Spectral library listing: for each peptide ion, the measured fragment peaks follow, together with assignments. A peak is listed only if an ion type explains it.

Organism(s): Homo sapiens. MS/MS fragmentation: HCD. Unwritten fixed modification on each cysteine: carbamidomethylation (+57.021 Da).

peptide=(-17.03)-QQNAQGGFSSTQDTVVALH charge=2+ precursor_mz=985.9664
(1529.718, 8%) [y15-NH3], (1418.690, 43%) [y14], (1400.678, 6%) [y14-H2O], (1361.669, 13%) [y13], (1304.646, 9%) [y12],
(1157.577, 33%) [y11], (1070.547, 15%) [y10], (983.514, 10%) [y9], (882.468, 6%) [y8], (814.351, 2%) [b8],
(754.411, 8%) [y7], (667.279, 16%) [b7], (650.255, 6%) [b7-NH3], (639.383, 10%) [y6], (610.258, 30%) [b6],
(593.232, 7%) [b6-NH3], (553.236, 16%) [b5], (538.336, 7%) [y5], (536.210, 9%) [b5-NH3], (442.203, 9%) [internal QNAQ],
(439.266, 26%) [y4], (425.177, 87%) [b4], (408.151, 4%) [b4-NH3], (397.183, 17%) [a4], (354.140, 100%) [b3],
(340.198, 33%) [y3], (337.114, 10%) [b3-NH3], (326.148, 4%) [a3], (314.146, 10%) [internal QNA], (269.161, 18%) [y2],
(243.108, 4%) [internal QN], (240.098, 21%) [b2], (222.087, 4%) [b2-H2O], (212.103, 4%) [a2], (186.087, 12%) [internal NA],
(158.092, 6%) [internal NA-CO], (156.077, 49%) [y1], (120.081, 8%) [imm F], (110.072, 13%) [imm H]
Assignment confidence: 0.99

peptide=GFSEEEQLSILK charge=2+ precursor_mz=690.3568
(1175.613, 57%) [y10], (1157.593, 5%) [y10-H2O], (1088.578, 23%) [y9], (959.539, 56%) [y8], (941.521, 6%) [y8-H2O],
(830.497, 32%) [y7], (701.457, 17%) [y6], (684.426, 5%) [y6-NH3], (681.355, 10%) [precursor-H2O^2], (573.397, 17%) [y5],
(460.311, 33%) [y4], (403.159, 8%) [b4-H2O], (387.150, 5%) [internal EEQ], (373.279, 10%) [y3], (346.123, 11%) [internal SEE],
(292.128, 14%) [b3], (274.119, 14%) [b3-H2O], (260.196, 23%) [y2], (259.092, 6%) [internal EE], (241.081, 5%) [internal EE-H2O],
(217.081, 25%) [internal SE], (205.097, 37%) [b2], (201.122, 8%) [internal LS], (199.071, 8%) [internal SE-H2O], (189.086, 19%) [internal SE-CO],
(177.102, 100%) [a2], (147.113, 27%) [y1], (130.086, 13%) [y1-NH3], (129.102, 15%) [y1-H2O], (120.081, 92%) [imm F],
(102.055, 8%) [imm E], (101.071, 6%) [imm Q]
Assignment confidence: 0.99

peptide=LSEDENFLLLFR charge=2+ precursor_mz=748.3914
(1382.679, 31%) [y11], (1295.650, 44%) [y10], (1166.615, 82%) [y9], (1051.592, 63%) [y8], (922.547, 69%) [y7],
(808.505, 68%) [y6], (661.435, 81%) [y5], (556.225, 8%) [b5-H2O], (548.353, 100%) [y4], (461.148, 11%) [internal SEDE],
(435.270, 96%) [y3], (332.106, 12%) [internal SED], (322.186, 54%) [y2], (312.154, 16%) [b3-H2O], (217.081, 26%) [internal SE],
(201.122, 30%) [b2], (199.069, 10%) [internal SE-H2O], (189.086, 14%) [internal SE-CO], (183.112, 12%) [b2-H2O], (175.118, 37%) [y1],
(173.127, 30%) [a2], (120.080, 12%) [imm F]
Assignment confidence: 0.99

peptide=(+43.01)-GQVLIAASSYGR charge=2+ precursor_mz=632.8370
(1036.583, 12%) [y10], (937.511, 62%) [y9], (824.427, 82%) [y8], (711.343, 87%) [y7], (640.305, 33%) [y6],
(569.268, 16%) [y5], (554.331, 7%) [b5], (482.236, 7%) [y4], (441.245, 35%) [b4], (341.218, 5%) [internal QVL],
(328.162, 100%) [b3], (300.167, 21%) [a3], (229.093, 87%) [b2], (228.134, 6%) [internal QV], (201.099, 6%) [a2],
(185.129, 5%) [internal IA], (175.119, 36%) [y1], (158.093, 7%) [y1-NH3], (136.076, 17%) [imm Y]
Assignment confidence: 0.99

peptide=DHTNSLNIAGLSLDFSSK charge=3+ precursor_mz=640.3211
(1024.531, 32%) [y10], (1023.485, 17%) [b10], (953.494, 59%) [y9], (895.427, 15%) [b8], (783.389, 35%) [y7],
(782.343, 100%) [b7], (764.330, 7%) [b7-H2O], (754.347, 7%) [a7], (696.358, 19%) [y6], (668.300, 13%) [b6],
(650.289, 15%) [b6-H2O], (583.272, 21%) [y5], (555.216, 24%) [b5], (537.203, 12%) [b5-H2O], (468.244, 22%) [y4],
(448.216, 8%) [b8^2], (391.675, 12%) [b7^2], (321.176, 16%) [y3], (253.093, 10%) [b2], (235.107, 9%) [internal FS],
(234.145, 9%) [y2], (228.134, 9%) [internal LN], (207.113, 15%) [internal FS-CO], (201.123, 14%) [internal SL], (200.139, 9%) [internal LN-CO],
(173.129, 16%) [internal SL-CO], (147.113, 13%) [y1], (129.102, 16%) [y1-H2O], (120.081, 92%) [imm F]
Assignment confidence: 0.99